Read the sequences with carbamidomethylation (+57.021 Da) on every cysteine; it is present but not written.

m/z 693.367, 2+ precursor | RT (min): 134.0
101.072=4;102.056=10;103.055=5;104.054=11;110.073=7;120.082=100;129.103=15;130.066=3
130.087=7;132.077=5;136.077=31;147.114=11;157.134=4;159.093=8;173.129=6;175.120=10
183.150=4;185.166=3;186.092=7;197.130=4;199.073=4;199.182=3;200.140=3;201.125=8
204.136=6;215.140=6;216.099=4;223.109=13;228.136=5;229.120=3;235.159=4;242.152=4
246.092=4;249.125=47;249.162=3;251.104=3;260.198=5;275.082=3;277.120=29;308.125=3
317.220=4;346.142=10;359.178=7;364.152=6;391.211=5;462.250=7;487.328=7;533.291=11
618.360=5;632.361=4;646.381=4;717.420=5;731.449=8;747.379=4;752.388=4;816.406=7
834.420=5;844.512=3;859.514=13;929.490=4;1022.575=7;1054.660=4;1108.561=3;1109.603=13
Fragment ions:
immonium E	102.056
immonium M	104.054
immonium F	120.082
y1-H2O	129.103
y1-NH3	130.087
immonium Y	136.077
y1	147.114
NL-CO internal	200.140
SY-CO internal	223.109
NL internal	228.136
GAL internal	242.152
MN internal	246.092
a2	249.125
SY internal	251.104
y2	260.198
b2	277.120
SYG internal	308.125
b3-H2O	346.142
LMN internal	359.178
b3	364.152
y4	487.328
y5	618.360
y6	731.449
y8	859.514
y9	1022.575
y10	1109.603
Proposed peptides:
  FESYGALMNLIK, 99%
Modifications: none; Formula: C64H100N14O18S; Theoretical neutral mass: 1384.7061 Da; Intensity explained: 67%; Cleavages seen: 8 of 11; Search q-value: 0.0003; Protein match: Ssh1p (SSH1, A0A1D8PDL0); Protein positions: 221-232; Measured neutral mass: 1384.719 Da; Stretches of unproven order: F1-E2, G5-A6, N9-L10

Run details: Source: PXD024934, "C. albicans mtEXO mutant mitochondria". Species of origin: Candida albicans. Sample conditions: material: isolated mitochondria; extract: FASP trypsin digest. Proteolysis: trypsin. Instrument: LTQ Orbitrap Elite, HCD.